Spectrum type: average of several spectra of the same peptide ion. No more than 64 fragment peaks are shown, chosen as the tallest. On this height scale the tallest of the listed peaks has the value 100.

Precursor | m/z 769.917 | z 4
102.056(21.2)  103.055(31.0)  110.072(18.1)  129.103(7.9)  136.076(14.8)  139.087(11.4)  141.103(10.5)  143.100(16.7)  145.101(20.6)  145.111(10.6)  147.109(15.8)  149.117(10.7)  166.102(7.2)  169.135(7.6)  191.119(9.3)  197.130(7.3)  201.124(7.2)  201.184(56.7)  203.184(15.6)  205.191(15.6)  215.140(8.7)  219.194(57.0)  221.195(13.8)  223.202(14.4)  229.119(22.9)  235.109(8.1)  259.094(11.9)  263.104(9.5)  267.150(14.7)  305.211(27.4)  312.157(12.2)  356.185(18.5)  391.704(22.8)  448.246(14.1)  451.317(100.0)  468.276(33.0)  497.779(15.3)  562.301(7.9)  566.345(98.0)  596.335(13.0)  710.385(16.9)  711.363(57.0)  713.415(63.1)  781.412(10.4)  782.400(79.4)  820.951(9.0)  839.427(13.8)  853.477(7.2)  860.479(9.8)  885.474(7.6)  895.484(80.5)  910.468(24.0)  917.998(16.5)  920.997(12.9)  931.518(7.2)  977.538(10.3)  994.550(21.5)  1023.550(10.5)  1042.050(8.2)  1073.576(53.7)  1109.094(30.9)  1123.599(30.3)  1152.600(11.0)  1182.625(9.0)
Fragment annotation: 102.056 immonium E, 136.076 immonium Y, 169.135 internal PV-CO, 197.130 internal PV, 201.124 internal VE-CO, 229.119 internal VE, 235.109 internal FD-CO, 263.104 internal FD, 305.211 intact tag, 312.157 internal PVD, 451.317 y1+, 468.276 b1+, 566.345 y2+, 596.335 b2+, 711.363 b3+, 713.415 y3+, 782.400 b4+, 820.951 y11++, 853.477 b12++, 860.479 y4+, 885.474 y12++, 895.484 b5+, 917.998 b13++, 920.997 y13++, 931.518 y5+, 977.538 y14++, 994.550 b6+, 1042.050 y15++, 1073.576 b16++, 1109.094 b17++, 1123.599 b7+, 1182.625 b18++
Call: (+304.21)-YQDALVELAELREPVDAFFDK(+304.21) (0.99)
Monoisotopic mass: 3075.6378 Da
Intensity explained: 62%
Bond coverage: 17 of 20
Residues whose order the peaks leave open: L11-R12, P14-D16

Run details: Sample from Escherichia coli. Fragmentation method: HCD.